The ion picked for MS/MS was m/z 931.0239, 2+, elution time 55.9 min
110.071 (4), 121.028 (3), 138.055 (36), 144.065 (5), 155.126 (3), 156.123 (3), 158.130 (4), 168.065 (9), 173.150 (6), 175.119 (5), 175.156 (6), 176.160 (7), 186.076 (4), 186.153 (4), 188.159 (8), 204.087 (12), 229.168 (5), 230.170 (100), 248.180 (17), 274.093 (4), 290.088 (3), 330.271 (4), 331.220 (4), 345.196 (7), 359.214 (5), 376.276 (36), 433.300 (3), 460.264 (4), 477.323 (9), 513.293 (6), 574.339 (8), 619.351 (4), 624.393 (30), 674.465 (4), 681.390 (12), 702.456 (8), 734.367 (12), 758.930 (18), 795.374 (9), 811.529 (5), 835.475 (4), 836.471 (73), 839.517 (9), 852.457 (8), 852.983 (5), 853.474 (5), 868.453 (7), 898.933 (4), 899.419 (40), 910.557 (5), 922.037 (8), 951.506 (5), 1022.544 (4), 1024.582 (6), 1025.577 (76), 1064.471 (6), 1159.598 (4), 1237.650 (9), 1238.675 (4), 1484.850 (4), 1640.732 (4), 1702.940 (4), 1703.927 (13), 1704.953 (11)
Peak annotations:
m/z 110.07: H immonium
m/z 230.17: intact tag
m/z 345.20: b1+
m/z 376.28: y1+
m/z 477.32: y2+
m/z 513.29: b5++
m/z 624.39: y3+
m/z 674.47: a2+
m/z 681.39: int K(+229.16)HAD
m/z 702.46: b2+
m/z 758.93: y9++
m/z 811.53: a3+
m/z 836.47: y5+
m/z 839.52: b3+
m/z 910.56: b4+
m/z 951.51: y6+
m/z 1022.54: y7+
m/z 1025.58: b5+
m/z 1159.60: y8+
m/z 1237.65: b7+
Best match: (+229.16)-DK(+229.16)HADPDFTK(+229.16)
Estimated probability: 99%
Mods: a TMT 6/10/11-plex tag on the N-terminus, a TMT 6/10/11-plex tag on K2 and a TMT 6/10/11-plex tag on K10
Formula: C75[13C]12H136N17[15N]3O24
Precursor mass error: -0.9 ppm
Matched intensity: 56%
Cleavages seen: 8 of 9
Species: Bos taurus
Precursor neutral mass: 1860.033 Da

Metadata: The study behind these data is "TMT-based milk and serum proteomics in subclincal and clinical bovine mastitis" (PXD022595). Taxonomy: Bos taurus. The sample: material: serum. For digestion, trypsin was used. The spectra were recorded on Q Exactive.